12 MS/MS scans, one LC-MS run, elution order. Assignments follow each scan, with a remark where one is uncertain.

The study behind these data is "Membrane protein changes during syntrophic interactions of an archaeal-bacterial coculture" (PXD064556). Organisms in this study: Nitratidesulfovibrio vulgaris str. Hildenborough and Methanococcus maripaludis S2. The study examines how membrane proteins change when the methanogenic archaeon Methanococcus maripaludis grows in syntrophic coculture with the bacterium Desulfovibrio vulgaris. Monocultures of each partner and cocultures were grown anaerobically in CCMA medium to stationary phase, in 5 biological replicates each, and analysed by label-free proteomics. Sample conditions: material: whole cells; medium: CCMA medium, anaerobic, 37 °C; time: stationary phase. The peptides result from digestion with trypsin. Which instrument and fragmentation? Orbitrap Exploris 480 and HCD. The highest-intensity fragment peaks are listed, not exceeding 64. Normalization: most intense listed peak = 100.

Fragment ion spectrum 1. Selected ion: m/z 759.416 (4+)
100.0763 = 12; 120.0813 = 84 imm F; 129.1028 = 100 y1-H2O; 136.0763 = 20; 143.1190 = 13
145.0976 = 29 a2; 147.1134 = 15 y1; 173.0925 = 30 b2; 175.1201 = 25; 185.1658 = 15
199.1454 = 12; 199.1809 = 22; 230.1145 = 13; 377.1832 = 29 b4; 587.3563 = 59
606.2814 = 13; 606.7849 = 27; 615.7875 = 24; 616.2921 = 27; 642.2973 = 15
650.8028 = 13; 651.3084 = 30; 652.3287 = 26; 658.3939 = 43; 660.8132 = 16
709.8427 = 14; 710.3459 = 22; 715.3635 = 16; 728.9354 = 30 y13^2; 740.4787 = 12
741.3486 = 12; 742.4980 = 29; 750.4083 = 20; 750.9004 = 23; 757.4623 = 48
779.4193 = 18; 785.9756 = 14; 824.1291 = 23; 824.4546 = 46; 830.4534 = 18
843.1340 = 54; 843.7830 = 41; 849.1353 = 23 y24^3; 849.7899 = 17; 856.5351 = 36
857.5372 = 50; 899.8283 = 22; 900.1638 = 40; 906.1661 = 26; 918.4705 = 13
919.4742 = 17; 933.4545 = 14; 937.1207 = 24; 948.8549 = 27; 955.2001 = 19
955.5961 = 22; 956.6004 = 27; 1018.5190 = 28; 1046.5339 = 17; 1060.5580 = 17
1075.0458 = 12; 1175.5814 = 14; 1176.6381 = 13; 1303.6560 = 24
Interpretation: ATFGIGP(+15.99)GDKATFDALGIEWTKPVGTIKK (prob. 25%); ATFGIGPGDKATFDALGIEW(+15.99)TKPVGTIKK (prob. 10%)

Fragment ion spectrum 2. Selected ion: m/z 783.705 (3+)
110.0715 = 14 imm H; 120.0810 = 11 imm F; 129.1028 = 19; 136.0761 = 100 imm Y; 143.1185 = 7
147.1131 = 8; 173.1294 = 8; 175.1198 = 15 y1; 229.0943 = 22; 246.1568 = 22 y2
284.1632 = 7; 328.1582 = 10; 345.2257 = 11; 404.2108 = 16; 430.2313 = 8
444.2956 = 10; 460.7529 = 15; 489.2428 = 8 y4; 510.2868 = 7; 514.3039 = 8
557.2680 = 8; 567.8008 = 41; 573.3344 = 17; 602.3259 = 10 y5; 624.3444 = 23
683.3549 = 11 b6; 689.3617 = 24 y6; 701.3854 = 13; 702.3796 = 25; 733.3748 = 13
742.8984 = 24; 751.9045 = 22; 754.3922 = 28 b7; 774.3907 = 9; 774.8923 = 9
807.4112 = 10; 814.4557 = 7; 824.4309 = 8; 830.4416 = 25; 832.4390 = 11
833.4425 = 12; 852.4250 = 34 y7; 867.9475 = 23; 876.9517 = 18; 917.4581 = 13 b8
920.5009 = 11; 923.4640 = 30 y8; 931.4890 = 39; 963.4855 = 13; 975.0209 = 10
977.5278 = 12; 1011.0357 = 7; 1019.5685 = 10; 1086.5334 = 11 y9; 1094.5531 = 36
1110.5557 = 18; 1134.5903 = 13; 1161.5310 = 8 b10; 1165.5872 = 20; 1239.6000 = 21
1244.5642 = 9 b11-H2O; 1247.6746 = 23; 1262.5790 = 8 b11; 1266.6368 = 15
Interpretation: HFGLDIAYEDTYAYSLQDAR isolated at M+1 (prob. 99%)

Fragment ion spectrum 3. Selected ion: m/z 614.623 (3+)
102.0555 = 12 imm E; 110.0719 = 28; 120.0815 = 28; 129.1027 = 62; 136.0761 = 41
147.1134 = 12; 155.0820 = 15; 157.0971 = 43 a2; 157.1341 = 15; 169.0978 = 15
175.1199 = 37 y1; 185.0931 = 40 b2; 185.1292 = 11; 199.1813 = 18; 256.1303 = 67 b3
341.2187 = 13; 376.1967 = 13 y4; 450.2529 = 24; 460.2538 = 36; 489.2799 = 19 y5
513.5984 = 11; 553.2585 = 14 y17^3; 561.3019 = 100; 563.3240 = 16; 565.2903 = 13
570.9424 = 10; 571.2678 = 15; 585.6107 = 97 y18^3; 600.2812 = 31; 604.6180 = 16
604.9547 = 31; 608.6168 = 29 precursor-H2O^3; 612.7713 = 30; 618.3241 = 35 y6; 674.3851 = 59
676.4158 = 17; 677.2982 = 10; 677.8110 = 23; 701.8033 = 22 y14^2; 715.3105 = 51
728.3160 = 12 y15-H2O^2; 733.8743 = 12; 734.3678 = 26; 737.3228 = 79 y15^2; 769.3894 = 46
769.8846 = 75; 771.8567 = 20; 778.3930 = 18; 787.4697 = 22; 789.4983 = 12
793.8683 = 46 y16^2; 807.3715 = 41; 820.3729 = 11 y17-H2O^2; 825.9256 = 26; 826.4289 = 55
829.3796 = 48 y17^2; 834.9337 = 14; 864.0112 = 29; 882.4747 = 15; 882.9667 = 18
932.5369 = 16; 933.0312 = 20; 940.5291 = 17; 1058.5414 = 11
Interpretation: SPAIAASAMATVDELSGGR with a calcium ion in place of two protons (+37.947 Da) (unlocalised) (prob. 40%)

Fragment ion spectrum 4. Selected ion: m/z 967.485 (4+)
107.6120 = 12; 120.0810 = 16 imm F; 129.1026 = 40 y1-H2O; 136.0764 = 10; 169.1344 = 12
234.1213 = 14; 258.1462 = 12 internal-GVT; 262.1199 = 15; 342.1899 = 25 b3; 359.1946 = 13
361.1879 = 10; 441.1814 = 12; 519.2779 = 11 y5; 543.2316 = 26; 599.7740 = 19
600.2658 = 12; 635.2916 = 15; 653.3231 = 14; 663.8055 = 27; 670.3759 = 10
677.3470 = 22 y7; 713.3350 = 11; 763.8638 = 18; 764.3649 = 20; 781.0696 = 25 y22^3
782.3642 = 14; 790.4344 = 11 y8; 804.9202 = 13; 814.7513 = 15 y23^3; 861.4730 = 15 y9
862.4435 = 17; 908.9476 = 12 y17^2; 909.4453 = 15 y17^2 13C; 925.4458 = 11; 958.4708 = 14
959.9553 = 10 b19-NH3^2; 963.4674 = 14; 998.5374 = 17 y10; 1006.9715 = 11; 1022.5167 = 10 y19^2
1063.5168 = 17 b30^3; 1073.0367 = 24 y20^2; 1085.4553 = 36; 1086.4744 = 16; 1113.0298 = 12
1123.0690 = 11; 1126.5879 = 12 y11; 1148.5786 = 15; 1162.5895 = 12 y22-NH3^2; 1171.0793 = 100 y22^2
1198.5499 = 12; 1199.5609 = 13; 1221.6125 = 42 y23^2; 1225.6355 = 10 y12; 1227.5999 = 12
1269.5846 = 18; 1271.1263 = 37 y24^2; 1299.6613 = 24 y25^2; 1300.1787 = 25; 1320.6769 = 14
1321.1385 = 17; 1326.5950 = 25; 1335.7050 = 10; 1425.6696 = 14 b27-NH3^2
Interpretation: ANRPPVEGM(+15.99)DLAGVTPVTNLDEAEFVQHAISAGEVSK isolated at M+2 (prob. 70%); AN(+0.98)RPPVEGM(+15.99)DLAGVTPVTNLDEAEFVQHAISAGEVSK isolated at M+1 (prob. 10%)

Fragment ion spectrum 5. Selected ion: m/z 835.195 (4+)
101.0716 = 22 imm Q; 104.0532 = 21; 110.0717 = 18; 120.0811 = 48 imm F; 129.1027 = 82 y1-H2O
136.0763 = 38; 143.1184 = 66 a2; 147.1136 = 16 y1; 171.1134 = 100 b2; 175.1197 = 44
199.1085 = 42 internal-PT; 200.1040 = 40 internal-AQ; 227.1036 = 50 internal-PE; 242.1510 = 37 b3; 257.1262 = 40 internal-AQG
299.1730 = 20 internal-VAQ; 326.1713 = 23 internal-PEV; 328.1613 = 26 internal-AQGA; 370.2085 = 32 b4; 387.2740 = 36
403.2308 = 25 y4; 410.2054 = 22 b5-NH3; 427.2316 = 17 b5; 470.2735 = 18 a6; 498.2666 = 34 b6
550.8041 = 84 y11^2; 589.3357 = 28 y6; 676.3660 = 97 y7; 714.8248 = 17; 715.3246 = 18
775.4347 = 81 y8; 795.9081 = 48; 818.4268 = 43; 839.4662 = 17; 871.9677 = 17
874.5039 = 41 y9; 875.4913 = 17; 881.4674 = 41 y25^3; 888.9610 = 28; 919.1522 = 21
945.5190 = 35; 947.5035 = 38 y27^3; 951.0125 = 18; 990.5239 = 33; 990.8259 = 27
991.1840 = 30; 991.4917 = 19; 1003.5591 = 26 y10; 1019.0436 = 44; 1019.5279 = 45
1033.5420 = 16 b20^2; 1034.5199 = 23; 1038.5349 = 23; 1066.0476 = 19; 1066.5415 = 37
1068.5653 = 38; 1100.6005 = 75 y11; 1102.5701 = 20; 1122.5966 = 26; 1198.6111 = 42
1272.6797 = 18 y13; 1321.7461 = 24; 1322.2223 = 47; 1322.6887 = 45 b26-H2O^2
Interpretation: AVAQGAPTPESTFVLEKFGLTAPEVVSSVAGQK plus a sodium ion in place of a proton (+21.982 Da), site not determined (prob. 40%)

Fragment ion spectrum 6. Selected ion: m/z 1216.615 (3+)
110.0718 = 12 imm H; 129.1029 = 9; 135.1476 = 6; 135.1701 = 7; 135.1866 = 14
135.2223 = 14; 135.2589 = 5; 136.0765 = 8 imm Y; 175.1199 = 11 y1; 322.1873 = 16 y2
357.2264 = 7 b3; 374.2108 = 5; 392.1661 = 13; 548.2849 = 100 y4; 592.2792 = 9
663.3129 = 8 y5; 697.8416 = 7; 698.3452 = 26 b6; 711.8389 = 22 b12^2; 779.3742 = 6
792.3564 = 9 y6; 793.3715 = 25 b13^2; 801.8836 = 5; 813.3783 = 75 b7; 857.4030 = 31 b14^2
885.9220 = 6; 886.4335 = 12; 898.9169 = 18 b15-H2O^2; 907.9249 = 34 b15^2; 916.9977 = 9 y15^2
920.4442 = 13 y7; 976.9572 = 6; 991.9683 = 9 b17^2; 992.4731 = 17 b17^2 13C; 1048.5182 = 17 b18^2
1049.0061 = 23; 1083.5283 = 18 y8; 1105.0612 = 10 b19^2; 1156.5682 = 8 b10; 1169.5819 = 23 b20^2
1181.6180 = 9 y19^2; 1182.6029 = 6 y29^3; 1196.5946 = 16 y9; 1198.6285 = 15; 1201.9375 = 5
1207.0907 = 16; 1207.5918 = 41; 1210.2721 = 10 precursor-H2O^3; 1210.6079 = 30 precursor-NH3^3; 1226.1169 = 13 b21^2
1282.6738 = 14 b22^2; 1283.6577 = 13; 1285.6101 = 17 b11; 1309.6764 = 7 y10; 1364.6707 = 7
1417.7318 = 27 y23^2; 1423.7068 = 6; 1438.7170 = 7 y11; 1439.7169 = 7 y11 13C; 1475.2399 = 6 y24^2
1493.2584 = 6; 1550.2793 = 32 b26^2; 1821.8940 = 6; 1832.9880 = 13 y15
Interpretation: TVRPEDDPFVEHYQTPAILEILYKEDPEFR isolated at M+1 (prob. 99%)

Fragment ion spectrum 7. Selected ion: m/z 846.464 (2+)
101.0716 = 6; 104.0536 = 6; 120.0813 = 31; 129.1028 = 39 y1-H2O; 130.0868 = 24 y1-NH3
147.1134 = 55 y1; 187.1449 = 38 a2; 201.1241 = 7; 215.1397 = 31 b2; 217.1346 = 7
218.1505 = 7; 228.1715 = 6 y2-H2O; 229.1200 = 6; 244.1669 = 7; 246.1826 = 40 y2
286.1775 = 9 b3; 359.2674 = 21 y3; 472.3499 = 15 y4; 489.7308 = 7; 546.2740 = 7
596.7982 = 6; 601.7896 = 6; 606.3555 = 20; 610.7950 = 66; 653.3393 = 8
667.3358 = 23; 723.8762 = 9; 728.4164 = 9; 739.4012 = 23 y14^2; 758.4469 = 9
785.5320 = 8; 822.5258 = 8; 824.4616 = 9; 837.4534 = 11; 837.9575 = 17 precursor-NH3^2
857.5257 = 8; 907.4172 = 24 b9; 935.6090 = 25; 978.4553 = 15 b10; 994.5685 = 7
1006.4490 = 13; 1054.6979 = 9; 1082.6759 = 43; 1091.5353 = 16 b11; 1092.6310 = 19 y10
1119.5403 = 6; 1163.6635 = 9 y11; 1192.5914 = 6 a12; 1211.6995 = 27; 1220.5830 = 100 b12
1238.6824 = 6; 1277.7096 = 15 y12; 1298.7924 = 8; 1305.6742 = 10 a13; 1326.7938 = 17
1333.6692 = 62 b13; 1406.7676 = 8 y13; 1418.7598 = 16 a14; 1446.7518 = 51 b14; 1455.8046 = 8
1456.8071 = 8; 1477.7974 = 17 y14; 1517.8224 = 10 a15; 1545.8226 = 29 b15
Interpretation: TLAENAGLDAIEILVK plus a sodium ion in place of a proton (+21.982 Da), site not determined (prob. 90%)

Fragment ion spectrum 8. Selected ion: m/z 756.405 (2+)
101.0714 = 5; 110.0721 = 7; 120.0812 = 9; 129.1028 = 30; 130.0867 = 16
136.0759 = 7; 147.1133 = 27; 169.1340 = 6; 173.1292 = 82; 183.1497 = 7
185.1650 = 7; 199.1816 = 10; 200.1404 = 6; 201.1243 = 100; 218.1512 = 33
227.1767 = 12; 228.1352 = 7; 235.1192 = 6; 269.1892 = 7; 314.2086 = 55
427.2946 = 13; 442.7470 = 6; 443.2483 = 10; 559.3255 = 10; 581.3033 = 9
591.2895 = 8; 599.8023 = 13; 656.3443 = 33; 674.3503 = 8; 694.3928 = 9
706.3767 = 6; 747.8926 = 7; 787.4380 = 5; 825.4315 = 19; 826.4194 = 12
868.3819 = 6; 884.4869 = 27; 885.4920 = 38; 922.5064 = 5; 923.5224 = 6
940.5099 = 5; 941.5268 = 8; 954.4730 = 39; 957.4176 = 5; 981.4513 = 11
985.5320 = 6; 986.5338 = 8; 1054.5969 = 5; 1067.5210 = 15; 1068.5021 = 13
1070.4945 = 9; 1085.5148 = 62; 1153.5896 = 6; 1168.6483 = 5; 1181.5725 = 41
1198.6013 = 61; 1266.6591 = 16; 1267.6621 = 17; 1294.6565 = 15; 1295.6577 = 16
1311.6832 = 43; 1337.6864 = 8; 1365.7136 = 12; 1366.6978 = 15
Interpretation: unknown

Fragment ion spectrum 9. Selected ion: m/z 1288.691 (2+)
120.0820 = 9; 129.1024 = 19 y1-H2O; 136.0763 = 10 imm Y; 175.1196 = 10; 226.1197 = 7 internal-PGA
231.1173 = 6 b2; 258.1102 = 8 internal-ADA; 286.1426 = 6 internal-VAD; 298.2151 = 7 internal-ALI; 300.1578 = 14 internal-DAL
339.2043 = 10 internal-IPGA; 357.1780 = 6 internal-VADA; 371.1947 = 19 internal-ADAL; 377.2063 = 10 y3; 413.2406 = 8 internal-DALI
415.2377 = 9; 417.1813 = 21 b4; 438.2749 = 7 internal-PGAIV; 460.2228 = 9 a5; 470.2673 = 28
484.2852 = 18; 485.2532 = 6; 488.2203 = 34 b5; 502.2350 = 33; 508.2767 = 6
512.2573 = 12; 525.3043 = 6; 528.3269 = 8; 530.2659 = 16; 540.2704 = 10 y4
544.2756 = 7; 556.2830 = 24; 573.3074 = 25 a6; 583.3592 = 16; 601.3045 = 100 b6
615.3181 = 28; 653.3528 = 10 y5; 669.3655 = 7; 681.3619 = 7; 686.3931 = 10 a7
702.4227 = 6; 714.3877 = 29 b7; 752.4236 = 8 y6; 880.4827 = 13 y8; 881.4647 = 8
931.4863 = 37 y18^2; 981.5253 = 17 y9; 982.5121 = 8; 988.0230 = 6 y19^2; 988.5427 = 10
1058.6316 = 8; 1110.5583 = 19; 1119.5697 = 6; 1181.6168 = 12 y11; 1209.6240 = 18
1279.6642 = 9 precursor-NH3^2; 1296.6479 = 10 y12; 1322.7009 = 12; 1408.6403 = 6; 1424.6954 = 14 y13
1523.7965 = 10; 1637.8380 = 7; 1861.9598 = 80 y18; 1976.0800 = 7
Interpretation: MVADALIPGAIVQDAETGAVLYTEK isolated at M+1 (prob. 90%)

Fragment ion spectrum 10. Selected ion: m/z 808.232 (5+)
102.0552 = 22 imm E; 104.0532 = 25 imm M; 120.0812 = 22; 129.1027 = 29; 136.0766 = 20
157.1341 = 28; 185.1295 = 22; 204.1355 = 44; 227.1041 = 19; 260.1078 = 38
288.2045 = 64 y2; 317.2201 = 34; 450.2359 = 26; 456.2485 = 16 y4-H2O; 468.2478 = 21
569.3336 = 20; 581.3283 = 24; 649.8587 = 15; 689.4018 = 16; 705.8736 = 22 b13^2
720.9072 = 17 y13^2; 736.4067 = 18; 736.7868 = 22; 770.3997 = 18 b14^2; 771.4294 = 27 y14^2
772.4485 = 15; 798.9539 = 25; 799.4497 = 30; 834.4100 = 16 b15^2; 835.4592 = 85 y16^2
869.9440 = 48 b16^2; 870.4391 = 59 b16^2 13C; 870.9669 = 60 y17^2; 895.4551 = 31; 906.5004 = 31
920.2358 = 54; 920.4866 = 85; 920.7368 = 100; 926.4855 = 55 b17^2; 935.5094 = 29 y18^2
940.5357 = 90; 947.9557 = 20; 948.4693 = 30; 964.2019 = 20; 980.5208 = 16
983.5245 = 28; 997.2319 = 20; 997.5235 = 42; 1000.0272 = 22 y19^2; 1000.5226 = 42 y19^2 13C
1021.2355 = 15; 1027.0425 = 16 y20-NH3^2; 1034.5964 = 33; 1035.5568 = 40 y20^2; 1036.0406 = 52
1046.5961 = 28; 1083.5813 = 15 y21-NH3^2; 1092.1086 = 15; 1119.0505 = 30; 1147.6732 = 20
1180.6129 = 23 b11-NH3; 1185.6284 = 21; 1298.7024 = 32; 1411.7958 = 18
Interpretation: MVKHGVVMDVTNVEQALIAEEAGATAVMALERVPADIR isolated at M+3 (prob. 90%)

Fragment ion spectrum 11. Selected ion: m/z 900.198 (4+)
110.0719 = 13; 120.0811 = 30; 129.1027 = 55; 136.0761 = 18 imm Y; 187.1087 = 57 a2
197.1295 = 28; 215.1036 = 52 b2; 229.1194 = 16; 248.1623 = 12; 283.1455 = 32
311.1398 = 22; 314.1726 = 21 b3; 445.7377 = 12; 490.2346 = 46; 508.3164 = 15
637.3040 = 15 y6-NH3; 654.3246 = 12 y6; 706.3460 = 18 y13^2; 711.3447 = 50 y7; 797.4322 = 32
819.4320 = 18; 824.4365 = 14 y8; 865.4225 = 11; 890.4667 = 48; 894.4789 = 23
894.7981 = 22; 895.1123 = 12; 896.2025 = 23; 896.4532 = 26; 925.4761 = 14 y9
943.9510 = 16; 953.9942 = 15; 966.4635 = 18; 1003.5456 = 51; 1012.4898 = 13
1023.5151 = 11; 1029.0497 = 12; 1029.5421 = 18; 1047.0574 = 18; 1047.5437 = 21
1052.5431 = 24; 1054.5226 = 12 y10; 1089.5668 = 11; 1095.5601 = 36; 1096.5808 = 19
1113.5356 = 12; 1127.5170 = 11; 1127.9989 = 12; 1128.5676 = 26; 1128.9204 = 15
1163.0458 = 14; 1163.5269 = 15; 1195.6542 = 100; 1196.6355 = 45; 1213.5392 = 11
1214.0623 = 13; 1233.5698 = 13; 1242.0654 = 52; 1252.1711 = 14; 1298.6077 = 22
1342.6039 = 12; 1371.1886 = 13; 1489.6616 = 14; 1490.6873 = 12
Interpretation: DVVESAQEALDAALKESGLKMEDIETIGTTGYGR isolated at M+1 (prob. 35%); DVVESAQ(+0.98)EALDAALKESGLKMEDIETIGTTGYGR (prob. 20%)

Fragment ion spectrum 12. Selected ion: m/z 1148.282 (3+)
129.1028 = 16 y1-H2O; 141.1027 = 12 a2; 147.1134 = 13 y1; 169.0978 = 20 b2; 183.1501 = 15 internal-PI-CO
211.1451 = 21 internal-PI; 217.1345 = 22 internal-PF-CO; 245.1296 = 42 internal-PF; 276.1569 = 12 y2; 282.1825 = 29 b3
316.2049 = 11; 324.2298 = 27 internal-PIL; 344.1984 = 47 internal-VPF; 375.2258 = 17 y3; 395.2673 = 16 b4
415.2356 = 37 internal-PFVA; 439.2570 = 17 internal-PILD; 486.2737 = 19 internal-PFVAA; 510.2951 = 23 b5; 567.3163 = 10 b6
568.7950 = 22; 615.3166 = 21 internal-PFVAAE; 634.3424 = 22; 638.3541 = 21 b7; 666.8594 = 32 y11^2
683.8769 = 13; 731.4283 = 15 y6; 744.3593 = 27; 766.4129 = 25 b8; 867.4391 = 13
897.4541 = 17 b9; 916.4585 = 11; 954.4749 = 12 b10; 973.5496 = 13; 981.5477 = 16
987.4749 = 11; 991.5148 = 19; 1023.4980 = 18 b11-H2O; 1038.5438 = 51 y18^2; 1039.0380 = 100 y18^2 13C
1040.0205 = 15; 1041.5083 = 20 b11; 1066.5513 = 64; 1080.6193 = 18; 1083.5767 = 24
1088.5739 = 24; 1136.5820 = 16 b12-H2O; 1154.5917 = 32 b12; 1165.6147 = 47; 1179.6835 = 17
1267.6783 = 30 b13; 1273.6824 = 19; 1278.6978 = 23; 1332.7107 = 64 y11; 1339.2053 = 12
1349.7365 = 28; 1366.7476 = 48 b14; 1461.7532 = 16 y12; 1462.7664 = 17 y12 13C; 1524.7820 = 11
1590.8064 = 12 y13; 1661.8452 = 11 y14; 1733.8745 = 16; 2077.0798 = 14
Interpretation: APILDGAQMGSLLVPFVAAEEPFDEIKEVVEK isolated at M+1 (prob. 75%); PAILDGAQMGSLLVPFVAAEEPFDEIKEVVEK isolated at M+1 (prob. 25%)